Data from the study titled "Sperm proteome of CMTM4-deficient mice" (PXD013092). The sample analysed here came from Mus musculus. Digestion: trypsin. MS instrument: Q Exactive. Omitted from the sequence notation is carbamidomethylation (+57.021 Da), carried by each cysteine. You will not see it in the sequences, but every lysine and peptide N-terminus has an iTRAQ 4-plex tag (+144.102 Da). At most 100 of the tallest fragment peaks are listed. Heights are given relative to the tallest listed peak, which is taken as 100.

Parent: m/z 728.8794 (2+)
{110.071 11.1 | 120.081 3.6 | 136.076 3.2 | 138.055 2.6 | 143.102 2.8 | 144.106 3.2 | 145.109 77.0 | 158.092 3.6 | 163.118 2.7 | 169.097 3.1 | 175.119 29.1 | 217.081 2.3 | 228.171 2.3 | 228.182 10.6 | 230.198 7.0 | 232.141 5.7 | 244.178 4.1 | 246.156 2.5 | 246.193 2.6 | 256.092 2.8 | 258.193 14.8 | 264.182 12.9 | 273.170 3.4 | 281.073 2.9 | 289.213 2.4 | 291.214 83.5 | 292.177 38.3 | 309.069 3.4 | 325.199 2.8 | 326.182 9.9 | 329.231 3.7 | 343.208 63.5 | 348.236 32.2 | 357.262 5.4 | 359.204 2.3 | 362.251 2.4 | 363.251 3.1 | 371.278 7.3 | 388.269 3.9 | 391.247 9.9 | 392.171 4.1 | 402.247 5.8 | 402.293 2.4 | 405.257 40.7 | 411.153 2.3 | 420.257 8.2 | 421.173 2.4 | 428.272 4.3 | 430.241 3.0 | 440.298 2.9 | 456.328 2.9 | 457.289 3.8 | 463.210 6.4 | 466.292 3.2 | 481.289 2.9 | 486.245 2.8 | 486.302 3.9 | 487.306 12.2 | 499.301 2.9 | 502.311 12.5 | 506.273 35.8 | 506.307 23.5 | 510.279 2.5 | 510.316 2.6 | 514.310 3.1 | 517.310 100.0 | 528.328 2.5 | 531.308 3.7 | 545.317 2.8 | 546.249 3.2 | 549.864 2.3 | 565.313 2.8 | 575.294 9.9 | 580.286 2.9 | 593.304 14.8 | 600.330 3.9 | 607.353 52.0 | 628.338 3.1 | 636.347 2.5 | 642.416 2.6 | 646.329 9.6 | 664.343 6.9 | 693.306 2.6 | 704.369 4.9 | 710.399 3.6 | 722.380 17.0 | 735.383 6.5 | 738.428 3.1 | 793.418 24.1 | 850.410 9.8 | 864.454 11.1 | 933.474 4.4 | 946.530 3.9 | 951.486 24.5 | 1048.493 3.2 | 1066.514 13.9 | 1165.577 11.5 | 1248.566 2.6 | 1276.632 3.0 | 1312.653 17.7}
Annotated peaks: 291.214: y1; 348.236: y2; 405.257: y3; 506.307: y4; 607.353: y5; 722.380: y6; 793.418: y7; 864.454: y8; 951.486: y9; 1066.514: y10; 1165.577: y11; 292.177: b1; 391.247: b2; 506.273: b3; 593.304: b4; 664.343: b5; 735.383: b6; 850.410: b7; 704.369: y6-H2O; 933.474: y9-H2O; 1048.493: y10-H2O; 575.294: b4-H2O; 646.329: b5-H2O; 264.182: a1; 363.251: a2; 565.313: a4; 636.347: a5; 217.081: int DT; 120.081: Imm-F; 145.109: whole tag
Putative peptide: FVDSAADTTGGK
Est. probability: 99%
Could also be: none
Modifications: only the fixed ones | Calculated monoisotopic mass: 1455.7449 Da | Error: -0.5 ppm | Cleavages seen: 11 of 11 | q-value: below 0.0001 | Protein: Glutamine rich 2 (Qrich2, A0A140LIY9)